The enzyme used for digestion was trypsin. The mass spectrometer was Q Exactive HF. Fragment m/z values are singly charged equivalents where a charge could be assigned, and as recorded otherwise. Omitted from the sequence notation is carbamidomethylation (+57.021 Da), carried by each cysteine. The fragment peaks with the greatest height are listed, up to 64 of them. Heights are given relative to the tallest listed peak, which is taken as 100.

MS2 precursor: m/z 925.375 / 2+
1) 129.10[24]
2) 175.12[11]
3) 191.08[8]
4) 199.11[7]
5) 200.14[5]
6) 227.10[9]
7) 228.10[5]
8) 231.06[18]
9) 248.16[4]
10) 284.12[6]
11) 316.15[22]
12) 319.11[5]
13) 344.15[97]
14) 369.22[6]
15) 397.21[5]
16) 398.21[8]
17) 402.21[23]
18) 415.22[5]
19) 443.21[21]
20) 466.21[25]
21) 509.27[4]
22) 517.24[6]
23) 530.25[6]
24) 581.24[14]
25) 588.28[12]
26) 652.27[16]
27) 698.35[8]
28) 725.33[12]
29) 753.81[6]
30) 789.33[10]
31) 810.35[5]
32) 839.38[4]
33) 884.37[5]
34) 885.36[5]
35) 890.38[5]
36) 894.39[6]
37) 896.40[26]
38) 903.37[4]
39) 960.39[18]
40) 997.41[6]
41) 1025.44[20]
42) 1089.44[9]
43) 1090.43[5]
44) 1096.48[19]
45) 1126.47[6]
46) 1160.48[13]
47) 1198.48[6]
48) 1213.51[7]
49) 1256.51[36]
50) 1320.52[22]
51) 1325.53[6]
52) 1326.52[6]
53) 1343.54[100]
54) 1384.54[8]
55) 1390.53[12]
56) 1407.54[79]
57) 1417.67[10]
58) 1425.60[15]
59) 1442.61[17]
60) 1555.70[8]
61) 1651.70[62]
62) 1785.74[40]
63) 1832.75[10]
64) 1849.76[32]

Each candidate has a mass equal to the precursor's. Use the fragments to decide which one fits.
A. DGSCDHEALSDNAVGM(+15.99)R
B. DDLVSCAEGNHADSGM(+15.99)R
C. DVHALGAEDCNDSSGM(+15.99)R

The answer is B, DDLVSCAEGNHADSGM(+15.99)R. b and y ion matches: 1 for A, 19 for B and 3 for C.

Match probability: 99%
Peak annotations:
* 175.12 = y1+
* 231.06 = b2+
* 316.15 = a3+
* 319.11 = int. SCA
* 344.15 = b3+
* 402.21 = y4-CH4SO+
* 415.22 = a4+
* 443.21 = b4+
* 466.21 = y4+
* 517.24 = y5-CH4SO+
* 530.25 = b5+
* 581.24 = y5+
* 588.28 = y6-CH4SO+
* 652.27 = y6+
* 725.33 = y7-CH4SO+
* 753.81 = y14++
* 789.33 = y7+
* 810.35 = y15++
* 839.38 = y8-CH4SO+
* 885.36 = y8-H2O+
* 896.40 = y9-CH4SO+
* 903.37 = y8+
* 960.39 = y9+
* 1025.44 = y10-CH4SO+
* 1089.44 = y10+
* 1096.48 = y11-CH4SO+
* 1160.48 = y11+
* 1198.48 = b11+
* 1256.51 = y12-CH4SO+
* 1320.52 = y12+
* 1343.54 = y13-CH4SO+
* 1384.54 = b13+
* 1407.54 = y13+
* 1442.61 = y14-CH4SO+
* 1555.70 = y15-CH4SO+
* 1849.76 = p+